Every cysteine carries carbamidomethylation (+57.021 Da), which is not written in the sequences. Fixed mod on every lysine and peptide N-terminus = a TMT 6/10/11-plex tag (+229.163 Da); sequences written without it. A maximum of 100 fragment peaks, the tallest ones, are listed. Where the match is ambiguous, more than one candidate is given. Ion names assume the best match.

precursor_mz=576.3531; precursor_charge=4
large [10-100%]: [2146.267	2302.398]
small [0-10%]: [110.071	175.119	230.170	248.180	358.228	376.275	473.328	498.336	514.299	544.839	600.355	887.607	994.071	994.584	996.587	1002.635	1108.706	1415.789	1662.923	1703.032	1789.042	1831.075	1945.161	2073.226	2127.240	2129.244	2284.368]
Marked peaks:
376.275	y1+
473.328	y2+
887.607	y4+
1002.635	y5+
1703.032	y10+
1945.161	y12+
358.228	b1+
600.355	b3+
1415.789	b9+
2302.398	p+
230.170	cleaved tag
What it could be:
1. QIEAQGSKDGKPK (90%)
Error: +0.2 ppm
Share of listed intensity explained: 62%
Taxon: Homo sapiens
Order not shown by the fragments: I2-E3, A4-K8, G10-K11

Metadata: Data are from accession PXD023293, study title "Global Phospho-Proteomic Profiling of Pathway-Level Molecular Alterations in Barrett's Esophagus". The sample material stems from Homo sapiens. Recorded for this sample: material: esophageal biopsy; multiplexed: Barrett's esophagus, paired adjacent normal and non-Barrett's control biopsies. Protein digestion was performed with trypsin. Tandem mass spectra were obtained on Q Exactive HF-X. Where isotope peaks gave a fragment's charge, it was converted to its singly charged m/z.